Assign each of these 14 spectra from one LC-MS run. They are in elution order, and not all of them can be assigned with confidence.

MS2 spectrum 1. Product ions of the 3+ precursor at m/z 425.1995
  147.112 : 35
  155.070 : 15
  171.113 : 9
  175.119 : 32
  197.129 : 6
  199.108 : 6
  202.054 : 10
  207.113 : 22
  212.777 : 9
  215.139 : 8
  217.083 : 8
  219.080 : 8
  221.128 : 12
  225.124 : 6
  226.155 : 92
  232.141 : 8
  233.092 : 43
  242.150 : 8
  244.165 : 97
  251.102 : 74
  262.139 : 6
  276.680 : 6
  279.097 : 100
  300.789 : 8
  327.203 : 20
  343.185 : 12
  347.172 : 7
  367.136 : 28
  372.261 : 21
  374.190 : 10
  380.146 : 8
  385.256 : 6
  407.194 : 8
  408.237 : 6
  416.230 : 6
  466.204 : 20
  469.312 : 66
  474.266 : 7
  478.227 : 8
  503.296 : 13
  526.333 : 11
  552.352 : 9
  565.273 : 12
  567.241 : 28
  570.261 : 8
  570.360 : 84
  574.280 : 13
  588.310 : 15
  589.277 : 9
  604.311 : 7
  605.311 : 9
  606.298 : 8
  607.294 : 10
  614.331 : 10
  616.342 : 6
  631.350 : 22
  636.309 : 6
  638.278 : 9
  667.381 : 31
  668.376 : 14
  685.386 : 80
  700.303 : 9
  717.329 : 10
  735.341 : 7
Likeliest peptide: DNHVVAAGSM[Oxidation]EK (0.90)
Mass error: -0.1 ppm
Intensity explained: 12%
Peaks accounted for: y1+ 147.11, b3+ 367.14, y5+ 567.24, b4+ 466.20, y6-CH4SO+ 574.28, b5+ 565.27, y6+ 638.28, b6+ 636.31

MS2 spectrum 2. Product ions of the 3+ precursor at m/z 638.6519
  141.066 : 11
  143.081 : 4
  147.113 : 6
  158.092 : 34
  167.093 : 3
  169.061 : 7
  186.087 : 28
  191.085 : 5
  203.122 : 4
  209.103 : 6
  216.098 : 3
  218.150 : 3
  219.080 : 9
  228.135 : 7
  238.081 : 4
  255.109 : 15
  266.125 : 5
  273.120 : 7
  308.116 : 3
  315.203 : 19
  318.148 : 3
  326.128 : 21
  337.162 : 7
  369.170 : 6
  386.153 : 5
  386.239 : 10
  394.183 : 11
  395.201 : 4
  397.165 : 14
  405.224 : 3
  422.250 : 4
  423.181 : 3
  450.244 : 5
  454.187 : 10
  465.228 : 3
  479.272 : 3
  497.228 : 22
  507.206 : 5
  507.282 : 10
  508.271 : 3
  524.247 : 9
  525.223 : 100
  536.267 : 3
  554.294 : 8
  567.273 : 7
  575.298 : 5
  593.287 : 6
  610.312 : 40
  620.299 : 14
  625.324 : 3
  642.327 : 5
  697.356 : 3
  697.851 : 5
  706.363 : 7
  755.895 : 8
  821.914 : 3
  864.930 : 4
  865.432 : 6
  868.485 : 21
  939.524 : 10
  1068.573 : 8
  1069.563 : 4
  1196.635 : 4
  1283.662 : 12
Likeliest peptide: NASMVQSQEAPKQEAPAK (0.99)
Mass error: +1.4 ppm
Intensity explained: 38%
Peaks accounted for: a2+ 158.09, b2+ 186.09, y8+ 868.49, y3+ 315.20, b3-H2O+ 255.11, y12+ 1283.66, y9+ 939.52, y4+ 386.24, y14++ 755.90, internal PKQEA 554.29, y10+ 1068.57, y13++ 706.36, b2-NH3+ 169.06, b3+ 273.12, y16++ isotope 865.43, y1+ 147.11, y13-NH3++ 697.85, y12++ 642.33, b4-H2O+ 386.15, y11+ 1196.64, y16++ 864.93, y13-H2O++ 697.36, y2+ 218.15, y6-H2O+ 625.32, internal SMV 318.15

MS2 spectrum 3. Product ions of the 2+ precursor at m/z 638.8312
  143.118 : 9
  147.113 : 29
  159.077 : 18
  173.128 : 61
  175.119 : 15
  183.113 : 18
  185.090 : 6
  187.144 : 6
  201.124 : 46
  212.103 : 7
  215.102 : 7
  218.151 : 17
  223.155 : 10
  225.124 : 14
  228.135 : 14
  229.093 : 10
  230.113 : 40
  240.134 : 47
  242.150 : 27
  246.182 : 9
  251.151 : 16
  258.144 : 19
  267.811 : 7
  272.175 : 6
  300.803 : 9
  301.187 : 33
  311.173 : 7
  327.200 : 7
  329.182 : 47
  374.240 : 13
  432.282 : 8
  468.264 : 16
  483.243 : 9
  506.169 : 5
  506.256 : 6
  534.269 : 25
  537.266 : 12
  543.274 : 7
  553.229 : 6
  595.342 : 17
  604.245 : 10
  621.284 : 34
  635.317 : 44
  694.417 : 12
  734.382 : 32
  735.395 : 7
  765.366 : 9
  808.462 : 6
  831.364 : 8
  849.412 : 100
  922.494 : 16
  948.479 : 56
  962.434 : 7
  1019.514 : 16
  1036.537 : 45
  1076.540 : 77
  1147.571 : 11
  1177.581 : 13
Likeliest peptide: VTGAVDVTC[Carbamidomethyl]GAVK (0.99)
Mass error: -1.1 ppm
Intensity explained: 66%
Peaks accounted for: y8+ 849.41, y11+ 1076.54, a2+ 173.13, y9+ 948.48, b4+ 329.18, b3-H2O+ 240.13, b2+ 201.12, y6+ 635.32, internal TGA 230.11, a4+ 301.19, y7+ 734.38, y1+ 147.11, y5+ 534.27, b3+ 258.14, internal TG 159.08, b2-H2O+ 183.11, y10+ 1019.51, internal GAV 228.14, y4+ 374.24, y12+ 1177.58, y2+ 246.18, internal VD 215.10, b4-H2O+ 311.17, internal TGA-H2O 212.10, b6+ 543.27
Likely also present: LQNNNVYTIAK [z=2] - y2+ 218.15, b2+ 242.15, y4+ 432.28, y5+ 595.34, y6+ 694.42, y8+ 922.49, y9+ 1036.54

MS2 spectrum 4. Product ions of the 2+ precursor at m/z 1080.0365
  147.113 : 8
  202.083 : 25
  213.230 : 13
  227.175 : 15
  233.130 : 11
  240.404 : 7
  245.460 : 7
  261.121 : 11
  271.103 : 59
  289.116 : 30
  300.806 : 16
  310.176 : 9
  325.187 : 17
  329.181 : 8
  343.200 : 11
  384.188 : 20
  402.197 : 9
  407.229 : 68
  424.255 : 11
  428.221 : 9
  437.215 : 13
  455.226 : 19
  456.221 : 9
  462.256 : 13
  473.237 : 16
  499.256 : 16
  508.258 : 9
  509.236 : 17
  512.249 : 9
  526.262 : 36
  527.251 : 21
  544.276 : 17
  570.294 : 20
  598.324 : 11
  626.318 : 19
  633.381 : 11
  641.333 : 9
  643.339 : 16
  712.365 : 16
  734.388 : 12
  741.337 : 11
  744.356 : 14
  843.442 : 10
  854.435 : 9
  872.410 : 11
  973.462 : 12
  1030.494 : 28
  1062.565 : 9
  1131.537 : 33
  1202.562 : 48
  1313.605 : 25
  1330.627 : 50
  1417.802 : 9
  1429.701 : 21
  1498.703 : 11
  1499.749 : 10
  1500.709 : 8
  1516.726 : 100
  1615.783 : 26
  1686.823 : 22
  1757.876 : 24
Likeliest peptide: SNSIAAVSVQATGTQSSYPYK (0.99)
Mass error: +2.0 ppm
Intensity explained: 74%
Peaks accounted for: y14+ 1516.73, y3+ 407.23, b3-H2O+ 271.10, y12+ 1330.63, y11+ 1202.56, b6-H2O+ 526.26, y10+ 1131.54, b3+ 289.12, y9+ 1030.49, y15+ 1615.78, y12-NH3+ 1313.61, b2+ 202.08, y17+ 1757.88, y16+ 1686.82, y13+ 1429.70, b6-NH3+ 527.25, b4-H2O+ 384.19, y4+ 570.29, b5-H2O+ 455.23, b7-NH3+ 626.32, b6+ 544.28, b8-H2O+ 712.37, b5+ 473.24, b7+ 643.34, y6+ 744.36, y8+ 973.46, y7+ 872.41, internal SIAA 343.20, y14-H2O+ 1498.70, a3+ 261.12, b4+ 402.20, y2+ 310.18, internal AAVS 329.18, y1+ 147.11

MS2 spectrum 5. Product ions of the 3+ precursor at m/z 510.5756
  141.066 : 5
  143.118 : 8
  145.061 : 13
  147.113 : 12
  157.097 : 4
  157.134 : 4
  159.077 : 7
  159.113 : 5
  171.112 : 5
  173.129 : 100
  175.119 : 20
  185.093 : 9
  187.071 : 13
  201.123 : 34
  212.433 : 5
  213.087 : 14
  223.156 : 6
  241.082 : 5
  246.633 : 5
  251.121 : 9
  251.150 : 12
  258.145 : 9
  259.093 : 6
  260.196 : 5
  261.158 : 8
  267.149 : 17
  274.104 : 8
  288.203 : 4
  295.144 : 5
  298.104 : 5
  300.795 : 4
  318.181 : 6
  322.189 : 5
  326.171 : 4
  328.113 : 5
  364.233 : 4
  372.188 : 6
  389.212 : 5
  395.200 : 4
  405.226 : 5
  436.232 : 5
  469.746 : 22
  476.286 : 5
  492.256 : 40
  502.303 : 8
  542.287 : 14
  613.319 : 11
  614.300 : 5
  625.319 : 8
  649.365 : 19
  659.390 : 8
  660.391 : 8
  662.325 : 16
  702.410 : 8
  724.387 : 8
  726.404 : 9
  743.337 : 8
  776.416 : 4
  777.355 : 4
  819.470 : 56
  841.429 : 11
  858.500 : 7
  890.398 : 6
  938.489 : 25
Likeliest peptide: DTEELTYSVPYGR (0.90)
Mass error: +0.3 ppm
Intensity explained: 12%
Peaks accounted for: y4+ 492.26, y1+ 175.12, y7+ 841.43, y4++ 246.63, b3-H2O+ 328.11, y3+ 395.20
Likely also present: TVGLFLQGGK [z=2] - y1+ 147.11, b2+ 201.12, b3+ 258.15, y3+ 261.16, y4+ 389.21, y6+ 649.37, y8+ 819.47

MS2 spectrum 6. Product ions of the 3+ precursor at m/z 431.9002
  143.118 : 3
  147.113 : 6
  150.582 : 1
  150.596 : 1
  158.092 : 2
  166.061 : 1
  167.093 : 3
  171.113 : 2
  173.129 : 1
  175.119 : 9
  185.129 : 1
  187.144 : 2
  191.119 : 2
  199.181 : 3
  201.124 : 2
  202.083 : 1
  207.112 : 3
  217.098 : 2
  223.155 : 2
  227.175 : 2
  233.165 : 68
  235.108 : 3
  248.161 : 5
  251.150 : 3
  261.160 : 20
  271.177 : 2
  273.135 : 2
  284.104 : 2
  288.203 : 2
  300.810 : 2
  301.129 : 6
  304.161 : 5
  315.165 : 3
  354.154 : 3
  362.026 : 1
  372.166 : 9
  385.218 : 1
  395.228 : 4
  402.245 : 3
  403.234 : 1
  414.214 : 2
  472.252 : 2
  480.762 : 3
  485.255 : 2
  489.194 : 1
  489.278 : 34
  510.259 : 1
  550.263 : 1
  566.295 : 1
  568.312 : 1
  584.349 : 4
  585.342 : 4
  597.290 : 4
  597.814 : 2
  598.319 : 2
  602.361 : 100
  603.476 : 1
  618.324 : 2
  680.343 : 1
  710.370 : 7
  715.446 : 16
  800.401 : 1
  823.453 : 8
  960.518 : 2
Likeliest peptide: VAYHLLSDFTK (0.90)
Mass error: +1.8 ppm
Intensity explained: 13%
Peaks accounted for: y7+ 823.45, y6+ 710.37, y1+ 147.11, y2+ 248.16, y5+ 597.29, y3+ 395.23, a2+ 143.12, y8++ 480.76, b2+ 171.11, y10++ isotope 598.32, y8-NH3++ 472.25, y8+ 960.52, y10++ 597.81, y7-H2O++ 403.23, y4+ 510.26

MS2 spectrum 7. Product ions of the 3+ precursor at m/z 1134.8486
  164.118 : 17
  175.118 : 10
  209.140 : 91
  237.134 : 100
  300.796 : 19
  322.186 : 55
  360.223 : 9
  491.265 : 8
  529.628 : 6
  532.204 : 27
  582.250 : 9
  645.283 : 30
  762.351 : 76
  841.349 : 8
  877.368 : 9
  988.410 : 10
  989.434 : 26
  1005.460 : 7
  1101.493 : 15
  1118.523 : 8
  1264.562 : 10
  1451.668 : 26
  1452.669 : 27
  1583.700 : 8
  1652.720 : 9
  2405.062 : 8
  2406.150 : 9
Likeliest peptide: HVTEDC[Carbamidomethyl]VFIYC[Carbamidomethyl]QVGDKPYWKDPNNDFR (0.90)
Mass error: +0.2 ppm
Intensity explained: 70%
Peaks accounted for: b2+ 237.13, a2+ 209.14, y6+ 762.35, y2+ 322.19, y11+ isotope 1452.67, y11+ 1451.67, b9+ 1101.49, y1+ 175.12, b8+ 988.41, b10+ 1264.56, b5+ 582.25, y25++ 1583.70, b7+ 841.35

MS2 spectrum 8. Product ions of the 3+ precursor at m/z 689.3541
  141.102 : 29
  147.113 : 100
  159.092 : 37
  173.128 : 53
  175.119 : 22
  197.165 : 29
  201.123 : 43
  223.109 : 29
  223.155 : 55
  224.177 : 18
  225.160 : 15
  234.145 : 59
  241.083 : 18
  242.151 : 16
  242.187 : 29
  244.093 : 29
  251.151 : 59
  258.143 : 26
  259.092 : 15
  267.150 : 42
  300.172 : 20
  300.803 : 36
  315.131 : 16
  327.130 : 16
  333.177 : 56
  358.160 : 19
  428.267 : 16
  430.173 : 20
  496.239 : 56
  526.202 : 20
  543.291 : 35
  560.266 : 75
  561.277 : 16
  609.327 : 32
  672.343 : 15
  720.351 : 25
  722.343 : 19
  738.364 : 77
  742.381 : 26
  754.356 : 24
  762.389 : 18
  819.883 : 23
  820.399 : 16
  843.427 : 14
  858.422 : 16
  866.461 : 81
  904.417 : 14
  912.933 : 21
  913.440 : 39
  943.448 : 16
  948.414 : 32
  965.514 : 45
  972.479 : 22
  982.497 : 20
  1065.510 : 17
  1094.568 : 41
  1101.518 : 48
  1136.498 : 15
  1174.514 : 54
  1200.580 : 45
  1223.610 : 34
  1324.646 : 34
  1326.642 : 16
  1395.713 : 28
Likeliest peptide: KLWDQATEEVKEIYGEK (0.99)
Mass error: +1.8 ppm
Intensity explained: 59%
Peaks accounted for: y1+ 147.11, y7+ 866.46, y6+ 738.36, y4+ 496.24, y3+ 333.18, b9+ 1101.52, b10+ 1200.58, y8+ 965.51, y9+ 1094.57, y15++ isotope 913.44, imm W 159.09, b4+ 543.29, y11+ 1324.65, y10+ 1223.61, y5+ 609.33, internal DQ 244.09, b2+ 242.19, y12+ 1395.71, b6+ 742.38, y2-H2O+ 258.14, y6-H2O+ 720.35, y14++ 819.88, b8+ 972.48, y15++ 912.93, internal WDQ 430.17, internal LW 300.17, internal EEV 358.16, y13++ 762.39, internal EE-H2O 241.08, b2-H2O+ 224.18, b14-H2O++ 858.42, internal DQA 315.13, b3+ 428.27, b2-NH3+ 225.16, internal EE 259.09, y15-NH3++ 904.42, b7+ 843.43

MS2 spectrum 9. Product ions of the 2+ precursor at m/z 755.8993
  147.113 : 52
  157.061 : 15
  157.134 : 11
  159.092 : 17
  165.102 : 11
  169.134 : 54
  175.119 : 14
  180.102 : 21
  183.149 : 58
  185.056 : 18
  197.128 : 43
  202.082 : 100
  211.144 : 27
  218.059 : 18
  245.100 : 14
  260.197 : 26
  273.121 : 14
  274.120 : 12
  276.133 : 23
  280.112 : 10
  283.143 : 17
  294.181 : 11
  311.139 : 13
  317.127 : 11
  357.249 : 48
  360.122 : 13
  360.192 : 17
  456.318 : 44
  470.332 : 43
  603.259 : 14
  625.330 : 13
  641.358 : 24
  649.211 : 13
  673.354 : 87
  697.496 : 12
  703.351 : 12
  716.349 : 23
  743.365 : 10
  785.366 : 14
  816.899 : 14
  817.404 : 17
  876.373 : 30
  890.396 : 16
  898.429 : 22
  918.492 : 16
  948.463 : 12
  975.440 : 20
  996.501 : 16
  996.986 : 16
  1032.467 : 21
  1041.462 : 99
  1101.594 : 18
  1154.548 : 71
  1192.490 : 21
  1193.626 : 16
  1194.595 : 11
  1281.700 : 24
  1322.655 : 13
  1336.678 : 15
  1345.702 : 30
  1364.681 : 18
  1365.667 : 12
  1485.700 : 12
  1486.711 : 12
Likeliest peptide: DEWLRPEDLPIK (0.90)
Mass error: +0.9 ppm
Intensity explained: 24%
Peaks accounted for: b8+ 1041.46, b9+ 1154.55, y1+ 147.11, y3+ 357.25, y4+ 470.33, y2+ 260.20, b11+ 1364.68, imm W 159.09
Likely also present: KTEEDLC[Carbamidomethyl]VGC[Carbamidomethyl]FQPIPM[Oxidation]DSSDLKPVLK [z=4] - y4+ 456.32, b5+ 603.26, y6+ 697.50, b6+ 716.35, b7+ 876.37, b8+ 975.44, b9+ 1032.47, b10+ 1192.49, y12+ 1345.70

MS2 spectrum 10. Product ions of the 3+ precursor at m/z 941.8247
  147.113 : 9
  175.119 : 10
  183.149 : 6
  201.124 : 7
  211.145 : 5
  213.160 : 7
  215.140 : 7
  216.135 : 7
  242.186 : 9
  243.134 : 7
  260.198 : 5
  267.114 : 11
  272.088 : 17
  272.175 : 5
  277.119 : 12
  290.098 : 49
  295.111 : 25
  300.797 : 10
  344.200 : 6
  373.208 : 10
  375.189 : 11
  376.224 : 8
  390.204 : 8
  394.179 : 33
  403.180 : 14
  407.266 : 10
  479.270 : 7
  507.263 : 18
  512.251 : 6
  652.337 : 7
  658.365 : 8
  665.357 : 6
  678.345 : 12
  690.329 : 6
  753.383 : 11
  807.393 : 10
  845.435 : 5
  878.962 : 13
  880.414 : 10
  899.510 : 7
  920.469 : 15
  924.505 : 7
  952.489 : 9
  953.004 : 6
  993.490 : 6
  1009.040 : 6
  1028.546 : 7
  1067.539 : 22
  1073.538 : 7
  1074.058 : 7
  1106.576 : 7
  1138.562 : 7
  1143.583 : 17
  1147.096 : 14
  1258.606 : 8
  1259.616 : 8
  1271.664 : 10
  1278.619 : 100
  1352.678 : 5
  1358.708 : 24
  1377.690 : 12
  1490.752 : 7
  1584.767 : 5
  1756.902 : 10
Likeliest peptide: SSDLKFEIFPTSISKDELQNHFIK (0.99)
Mass error: +1.1 ppm
Intensity explained: 42%
Peaks accounted for: b3+ 290.10, y11+ 1358.71, b9+ 1067.54, y9+ 1143.58, b3-H2O+ 272.09, b8+ 920.47, y19++ 1147.10, b4+ 403.18, y15++ 878.96, b6+ 678.35, a4+ 375.19, b7+ 807.39, y3+ 407.27, y10+ 1271.66, y15+ 1756.90, y16++ 952.49, y2-H2O+ 242.19, y1+ 147.11, y5+ 658.37, internal FEI 390.20, y8+ 1028.55, y7+ 899.51, y17++ 1009.04, y2+ 260.20, b12+ 1352.68

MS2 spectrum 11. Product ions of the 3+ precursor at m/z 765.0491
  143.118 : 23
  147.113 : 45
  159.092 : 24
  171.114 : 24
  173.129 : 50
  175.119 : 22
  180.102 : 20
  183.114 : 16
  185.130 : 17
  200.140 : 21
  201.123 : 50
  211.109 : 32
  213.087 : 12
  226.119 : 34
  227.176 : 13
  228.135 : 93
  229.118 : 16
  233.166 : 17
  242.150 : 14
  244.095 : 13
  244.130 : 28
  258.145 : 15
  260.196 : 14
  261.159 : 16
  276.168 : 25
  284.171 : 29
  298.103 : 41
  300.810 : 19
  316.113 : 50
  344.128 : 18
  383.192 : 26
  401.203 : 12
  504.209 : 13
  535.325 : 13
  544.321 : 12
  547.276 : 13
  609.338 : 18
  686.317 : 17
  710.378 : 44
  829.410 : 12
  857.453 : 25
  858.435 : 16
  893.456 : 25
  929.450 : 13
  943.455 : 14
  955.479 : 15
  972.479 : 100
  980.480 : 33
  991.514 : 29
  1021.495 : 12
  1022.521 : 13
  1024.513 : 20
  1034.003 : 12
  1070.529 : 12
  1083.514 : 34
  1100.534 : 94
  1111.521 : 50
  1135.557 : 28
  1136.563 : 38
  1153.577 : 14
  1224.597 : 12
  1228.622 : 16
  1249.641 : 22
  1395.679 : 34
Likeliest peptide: VQLGGSDQLGNIMSGYEFIHK (0.99)
Mass error: +2.0 ppm
Intensity explained: 25%
Peaks accounted for: b2+ 228.14, y9+ 1111.52, y1+ 147.11, y12+ 1395.68, y8+ 980.48, b2-NH3+ 211.11, y2+ 284.17, y7+ 893.46, a2+ 200.14, y19-H2O++ 1024.51, b10+ 955.48, y10+ 1224.60, y4+ 544.32

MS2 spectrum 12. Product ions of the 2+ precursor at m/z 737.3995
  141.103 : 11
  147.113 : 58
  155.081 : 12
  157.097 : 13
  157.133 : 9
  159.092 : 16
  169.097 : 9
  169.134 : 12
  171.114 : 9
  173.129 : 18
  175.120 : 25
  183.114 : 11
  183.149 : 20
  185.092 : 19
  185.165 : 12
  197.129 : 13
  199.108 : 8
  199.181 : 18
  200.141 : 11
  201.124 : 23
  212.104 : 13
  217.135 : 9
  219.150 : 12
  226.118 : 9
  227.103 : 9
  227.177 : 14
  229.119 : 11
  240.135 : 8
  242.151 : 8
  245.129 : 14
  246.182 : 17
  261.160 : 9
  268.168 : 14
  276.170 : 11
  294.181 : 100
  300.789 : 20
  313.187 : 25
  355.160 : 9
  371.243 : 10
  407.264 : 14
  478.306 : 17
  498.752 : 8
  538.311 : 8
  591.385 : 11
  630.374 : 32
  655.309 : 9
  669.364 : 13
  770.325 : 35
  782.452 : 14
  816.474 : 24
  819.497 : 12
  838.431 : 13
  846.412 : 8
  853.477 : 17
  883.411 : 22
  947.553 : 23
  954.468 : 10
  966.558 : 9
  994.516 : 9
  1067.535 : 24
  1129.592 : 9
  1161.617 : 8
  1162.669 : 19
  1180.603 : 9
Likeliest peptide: [Acetyl]-GDPSKQDILAIFK (0.99)
Mass error: -2.1 ppm
Intensity explained: 42%
Peaks accounted for: y2+ 294.18, y1+ 147.11, b7+ 770.33, y11++ 630.37, internal PSK 313.19, b10+ 1067.54, y8+ 947.55, b8+ 883.41, y10+ 1162.67, y4+ 478.31, y3+ 407.26, y7+ 819.50, y2-H2O+ 276.17, y5+ 591.39, b11+ 1180.60, b6+ 655.31, b9++ 498.75

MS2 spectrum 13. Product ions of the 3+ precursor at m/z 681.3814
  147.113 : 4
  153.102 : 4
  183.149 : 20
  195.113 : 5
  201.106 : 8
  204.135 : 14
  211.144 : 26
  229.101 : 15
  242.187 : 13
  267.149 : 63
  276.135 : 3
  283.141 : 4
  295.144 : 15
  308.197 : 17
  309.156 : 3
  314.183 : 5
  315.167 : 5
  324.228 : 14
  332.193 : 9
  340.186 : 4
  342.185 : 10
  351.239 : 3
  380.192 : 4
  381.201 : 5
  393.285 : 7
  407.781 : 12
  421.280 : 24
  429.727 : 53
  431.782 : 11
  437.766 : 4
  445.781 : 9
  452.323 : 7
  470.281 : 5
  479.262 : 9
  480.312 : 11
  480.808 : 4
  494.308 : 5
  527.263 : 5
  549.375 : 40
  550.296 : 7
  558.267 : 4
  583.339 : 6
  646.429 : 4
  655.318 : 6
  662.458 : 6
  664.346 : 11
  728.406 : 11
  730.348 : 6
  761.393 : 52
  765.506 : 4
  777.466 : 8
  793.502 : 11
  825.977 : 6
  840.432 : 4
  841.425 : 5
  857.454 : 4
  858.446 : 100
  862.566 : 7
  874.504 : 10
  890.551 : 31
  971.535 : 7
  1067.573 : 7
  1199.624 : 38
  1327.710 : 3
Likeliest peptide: FFPPILKPMLPPNAFQGK (0.99)
Mass error: +0.0 ppm
Intensity explained: 79%
Peaks accounted for: y8+ 858.45, a2+ 267.15, y8++ 429.73, y7+ 761.39, internal PPILK 549.38, y11+ 1199.62, internal PI 211.14, internal PPIL 421.28, internal PI-CO 183.15, internal PPI 308.20, b2+ 295.14, internal PM 229.10, y2+ 204.14, internal PIL 324.23, internal LK 242.19, y6+ 664.35, y16++ 874.50, internal PML 342.19, y4+ 479.26, y3+ 332.19, internal PM-CO 201.11, y9+ 971.54, y5+ 550.30, internal PILK 452.32, y15++ 825.98, y16+++ 583.34, internal PPNAFQ 655.32, internal PPNAF 527.26, y8-NH3+ 841.43, y3-NH3+ 315.17, y7++ 381.20, internal PP 195.11, y3-H2O+ 314.18, internal LKPM 470.28, internal PPILKP 646.43, internal PNAFQ 558.27, y1+ 147.11, internal PPNA 380.19, internal PNA 283.14, internal FQ 276.14, internal PPN 309.16, y12+ 1327.71

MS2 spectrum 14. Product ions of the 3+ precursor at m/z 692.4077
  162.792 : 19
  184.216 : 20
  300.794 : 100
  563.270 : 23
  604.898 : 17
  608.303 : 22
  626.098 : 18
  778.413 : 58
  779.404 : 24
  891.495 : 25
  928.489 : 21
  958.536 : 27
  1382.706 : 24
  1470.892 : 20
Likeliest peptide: IAAQGFTVVAILLGLAASTMK (0.60)
Peaks accounted for: y8+ 778.41, b10+ 958.54, y9+ 891.50, y6+ 608.30

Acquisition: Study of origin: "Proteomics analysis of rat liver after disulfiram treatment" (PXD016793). Source organism: Rattus norvegicus. Proteins were cut into peptides with trypsin. Tandem mass spectra were obtained on Q Exactive by means of HCD fragmentation.